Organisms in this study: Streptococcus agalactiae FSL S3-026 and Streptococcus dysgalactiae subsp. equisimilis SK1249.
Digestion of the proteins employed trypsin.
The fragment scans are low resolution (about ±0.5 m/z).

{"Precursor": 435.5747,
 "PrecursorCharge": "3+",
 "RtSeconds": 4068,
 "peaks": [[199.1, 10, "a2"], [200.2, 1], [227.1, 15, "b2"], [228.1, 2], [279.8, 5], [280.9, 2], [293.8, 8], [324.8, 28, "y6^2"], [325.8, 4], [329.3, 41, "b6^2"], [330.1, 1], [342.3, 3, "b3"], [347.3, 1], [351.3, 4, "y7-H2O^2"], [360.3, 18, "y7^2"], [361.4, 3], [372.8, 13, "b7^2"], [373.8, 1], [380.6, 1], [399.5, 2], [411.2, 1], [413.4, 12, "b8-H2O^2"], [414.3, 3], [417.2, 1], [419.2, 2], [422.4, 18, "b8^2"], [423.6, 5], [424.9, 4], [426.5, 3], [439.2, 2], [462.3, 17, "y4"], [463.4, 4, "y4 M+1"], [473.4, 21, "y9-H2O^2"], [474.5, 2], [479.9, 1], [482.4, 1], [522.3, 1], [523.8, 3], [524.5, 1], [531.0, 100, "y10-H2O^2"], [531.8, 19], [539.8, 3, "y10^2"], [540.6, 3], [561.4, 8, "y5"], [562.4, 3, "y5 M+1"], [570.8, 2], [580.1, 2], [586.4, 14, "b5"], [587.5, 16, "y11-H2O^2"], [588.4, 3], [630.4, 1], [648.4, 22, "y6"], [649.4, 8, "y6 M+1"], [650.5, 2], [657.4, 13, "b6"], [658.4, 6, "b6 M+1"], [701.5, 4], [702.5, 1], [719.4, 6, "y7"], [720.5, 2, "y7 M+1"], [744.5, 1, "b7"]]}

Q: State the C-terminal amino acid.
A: Lysine [K].

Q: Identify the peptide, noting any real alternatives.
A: ILDPFASVDSIK, firm

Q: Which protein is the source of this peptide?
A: Protein B (P09879, Streptococcus agalactiae), residues 118 to 129 (shared; other genes: 5).

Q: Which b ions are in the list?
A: b2, b3, b5, b6, b7 and b8.

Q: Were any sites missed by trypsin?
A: None.